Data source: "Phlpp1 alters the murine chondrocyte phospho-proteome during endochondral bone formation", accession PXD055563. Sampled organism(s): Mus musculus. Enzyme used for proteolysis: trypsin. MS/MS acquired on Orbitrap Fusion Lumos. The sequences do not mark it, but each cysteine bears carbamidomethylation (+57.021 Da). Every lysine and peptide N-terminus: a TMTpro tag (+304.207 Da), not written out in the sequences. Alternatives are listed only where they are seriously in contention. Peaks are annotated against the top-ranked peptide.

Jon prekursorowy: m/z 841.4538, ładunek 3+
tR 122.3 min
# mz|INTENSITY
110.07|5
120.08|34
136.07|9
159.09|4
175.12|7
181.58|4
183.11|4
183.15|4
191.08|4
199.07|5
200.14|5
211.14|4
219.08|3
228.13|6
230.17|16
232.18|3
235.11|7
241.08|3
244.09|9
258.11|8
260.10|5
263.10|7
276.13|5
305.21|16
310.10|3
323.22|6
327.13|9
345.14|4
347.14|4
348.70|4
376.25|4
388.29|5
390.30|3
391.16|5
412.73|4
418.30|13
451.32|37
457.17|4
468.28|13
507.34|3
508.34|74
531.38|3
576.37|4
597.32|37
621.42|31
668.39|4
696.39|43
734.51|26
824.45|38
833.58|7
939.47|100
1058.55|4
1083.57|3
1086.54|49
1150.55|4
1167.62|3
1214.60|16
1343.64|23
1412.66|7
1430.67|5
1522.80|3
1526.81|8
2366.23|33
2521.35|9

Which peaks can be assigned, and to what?
120.08 [F immonium], 136.07 [Y immonium], 191.08 [int SM-CO], 200.14 [int VQ-CO], 219.08 [int SM], 228.13 [int VQ], 235.11 [int DF-CO], 244.09 [int QD], 258.11 [int QE], 260.10 [int MQ], 263.10 [int DF], 276.13 [int FQ], 305.21 [intact tag], 327.13 [int QES-H2O], 345.14 [int QES], 347.14 [int SMQ], 391.16 [int QDF], 451.32 [y_1], 468.28 [b_1], 508.34 [y_2], 597.32 [b_2], 621.42 [y_3], 668.39 [a_3], 696.39 [b_3], 734.51 [y_4], 824.45 [b_4], 833.58 [y_5], 939.47 [b_5], 1058.55 [a_6], 1086.54 [b_6], 1214.60 [b_7], 1343.64 [b_8], 1412.66 [b_9-H2O], 1430.67 [b_9]

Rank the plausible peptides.
YEVQDFQESMQVLLGK - 99%